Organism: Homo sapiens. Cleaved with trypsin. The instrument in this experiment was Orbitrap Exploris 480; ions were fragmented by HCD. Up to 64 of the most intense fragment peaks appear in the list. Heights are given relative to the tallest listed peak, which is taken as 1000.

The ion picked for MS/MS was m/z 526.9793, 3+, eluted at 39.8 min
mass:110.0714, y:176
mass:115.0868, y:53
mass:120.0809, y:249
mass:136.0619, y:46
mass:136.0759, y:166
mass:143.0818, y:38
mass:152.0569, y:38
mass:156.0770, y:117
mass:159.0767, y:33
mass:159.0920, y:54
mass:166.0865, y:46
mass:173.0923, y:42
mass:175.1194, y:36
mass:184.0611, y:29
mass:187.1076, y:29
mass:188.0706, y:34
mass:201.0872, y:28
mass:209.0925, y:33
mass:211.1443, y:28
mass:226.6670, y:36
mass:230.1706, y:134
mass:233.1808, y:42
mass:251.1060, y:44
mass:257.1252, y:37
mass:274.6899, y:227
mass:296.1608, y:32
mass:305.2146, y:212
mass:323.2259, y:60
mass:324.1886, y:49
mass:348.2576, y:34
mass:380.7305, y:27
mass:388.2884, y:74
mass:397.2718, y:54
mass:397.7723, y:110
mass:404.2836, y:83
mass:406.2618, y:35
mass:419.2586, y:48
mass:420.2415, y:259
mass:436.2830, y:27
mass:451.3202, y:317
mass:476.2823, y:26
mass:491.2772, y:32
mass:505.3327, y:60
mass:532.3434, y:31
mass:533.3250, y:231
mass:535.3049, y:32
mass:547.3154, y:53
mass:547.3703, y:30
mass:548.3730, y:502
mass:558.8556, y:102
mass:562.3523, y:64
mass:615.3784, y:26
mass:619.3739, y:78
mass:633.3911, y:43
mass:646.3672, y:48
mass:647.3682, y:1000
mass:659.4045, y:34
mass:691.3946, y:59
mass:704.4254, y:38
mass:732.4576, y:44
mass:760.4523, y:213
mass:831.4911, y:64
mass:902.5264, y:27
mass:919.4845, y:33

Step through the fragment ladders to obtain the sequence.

The precursor at m/z 526.9793, charge 3+, has a neutral mass of 1577.916 Da.

The b series goes from the N-terminus, and its starting value is a proton (1.007):
b1 420.2415: +419.2342 = D with the terminal +304.21
b2 533.3250: +113.0835 = L/I
b3 647.3682: +114.0432 = N
b4 760.4523: +113.0841 = L/I
b5 831.4911: +71.0388 = A
b6 902.5264: +71.0353 = A
Gap between the last b ion and the whole peptide (MH+, less water): 658.39 = an unresolved gap

That gives [TMTpro]-DLNLAA[gap 658.39]; these steps do not settle the rest. L stands for leucine or isoleucine, which have the same mass.

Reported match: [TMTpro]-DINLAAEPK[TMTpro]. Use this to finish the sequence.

EPK[TMTpro] accounts for the 658.39 gap (calc. 658.397).
Peptide mass: 1577.927 Da (calculated).

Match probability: 0.99
Ion assignments:
int AA-CO: 115.0868
int AA: 143.0818
int AE-CO: 173.0923
int AE: 201.0872
y2^2+: 274.6899
tag ion: 305.2146
b1: 420.2415
y1: 451.3202
a2: 505.3327
b2: 533.3250
y2: 548.3730
a3: 619.3739
b3: 647.3682
y3-H2O: 659.4045
a4: 732.4576
b4: 760.4523
b5: 831.4911
b6: 902.5264